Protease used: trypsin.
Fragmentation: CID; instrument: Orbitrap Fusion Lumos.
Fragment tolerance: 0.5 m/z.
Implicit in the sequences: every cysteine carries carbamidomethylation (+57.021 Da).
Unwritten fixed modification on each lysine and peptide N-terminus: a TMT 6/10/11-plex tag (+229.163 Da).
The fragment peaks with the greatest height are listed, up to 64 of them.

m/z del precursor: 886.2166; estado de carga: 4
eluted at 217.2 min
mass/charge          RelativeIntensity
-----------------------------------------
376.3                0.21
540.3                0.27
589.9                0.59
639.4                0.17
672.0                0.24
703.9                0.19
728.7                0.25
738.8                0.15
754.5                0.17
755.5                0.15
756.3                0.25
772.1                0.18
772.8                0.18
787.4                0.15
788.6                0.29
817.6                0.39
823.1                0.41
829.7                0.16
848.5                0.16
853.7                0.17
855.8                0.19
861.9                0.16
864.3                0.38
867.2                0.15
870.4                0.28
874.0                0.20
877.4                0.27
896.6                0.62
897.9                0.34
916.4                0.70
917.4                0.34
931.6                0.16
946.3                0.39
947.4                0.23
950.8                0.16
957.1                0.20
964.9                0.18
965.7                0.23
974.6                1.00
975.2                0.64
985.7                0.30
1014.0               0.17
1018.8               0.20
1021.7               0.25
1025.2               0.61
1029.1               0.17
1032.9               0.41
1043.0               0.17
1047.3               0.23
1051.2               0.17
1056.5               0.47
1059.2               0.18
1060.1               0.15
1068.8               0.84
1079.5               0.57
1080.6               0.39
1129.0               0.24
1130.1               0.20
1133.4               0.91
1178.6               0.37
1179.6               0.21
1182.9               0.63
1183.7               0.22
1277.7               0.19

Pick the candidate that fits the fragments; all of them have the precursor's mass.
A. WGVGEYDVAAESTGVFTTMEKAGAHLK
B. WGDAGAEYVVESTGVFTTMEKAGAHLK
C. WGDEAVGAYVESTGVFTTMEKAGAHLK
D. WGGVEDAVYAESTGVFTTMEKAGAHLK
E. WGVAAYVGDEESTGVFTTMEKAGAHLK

Choice B, WGDAGAEYVVESTGVFTTMEKAGAHLK. Matched b and y ion counts: 17 for A, 22 for B, 20 for C, 17 for D and 18 for E.

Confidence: confident, 99%
Peak labels: y(14)^2 (974.6), y(17)^2 (1133.4), y(16)^2 (1068.8), b(7) (916.4), y(7) or y(18)^2 (1182.9), y(12)^2 (896.6), y(15)^2 (1025.2), b(8) (1079.5), b(26)^3 (1056.5), y(11)^2 (823.1), b(14)-H2O^2 (817.6), b(8) M+1 (1080.6), y(13)^2 (946.3), b(9) (1178.6), b(7) M+1 (917.4), y(24)^3 (985.7), b(9) M+1 (1179.6), y(1) (376.3), b(25)^3 (1018.8), b(10) (1277.7), y(5) (754.5), b(6) (787.4)